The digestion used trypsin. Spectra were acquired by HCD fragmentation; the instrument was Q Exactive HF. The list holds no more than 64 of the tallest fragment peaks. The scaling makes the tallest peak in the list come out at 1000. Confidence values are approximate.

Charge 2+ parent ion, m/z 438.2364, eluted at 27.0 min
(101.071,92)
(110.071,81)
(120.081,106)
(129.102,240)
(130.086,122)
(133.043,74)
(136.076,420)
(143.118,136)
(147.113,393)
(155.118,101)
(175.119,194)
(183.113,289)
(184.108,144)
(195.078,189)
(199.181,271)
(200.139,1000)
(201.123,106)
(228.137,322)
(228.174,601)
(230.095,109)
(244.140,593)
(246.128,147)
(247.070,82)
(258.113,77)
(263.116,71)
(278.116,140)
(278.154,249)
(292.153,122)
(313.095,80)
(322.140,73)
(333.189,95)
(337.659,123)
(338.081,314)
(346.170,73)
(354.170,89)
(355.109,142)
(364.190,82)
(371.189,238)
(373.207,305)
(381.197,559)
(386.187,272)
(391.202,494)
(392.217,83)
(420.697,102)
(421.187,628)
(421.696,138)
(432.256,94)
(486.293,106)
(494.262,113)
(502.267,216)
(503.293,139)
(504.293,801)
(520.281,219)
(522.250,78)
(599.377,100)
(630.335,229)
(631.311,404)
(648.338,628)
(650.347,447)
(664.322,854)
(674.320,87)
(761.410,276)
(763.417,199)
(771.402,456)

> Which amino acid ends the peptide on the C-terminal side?
Lysine (K).

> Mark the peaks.
101.07,imm Q
129.10,y1-H2O
130.09,y1-NH3
147.11,y1
200.14,a2
228.14,b2
278.15,y2
502.27,y4-H2O
520.28,y4
630.34,y5-H2O
631.31,y5-NH3
648.34,y5

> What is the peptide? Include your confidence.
{"NLQELMK": "probable"}

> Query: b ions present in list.
b2.

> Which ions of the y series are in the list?
y1, y2, y4 and y5.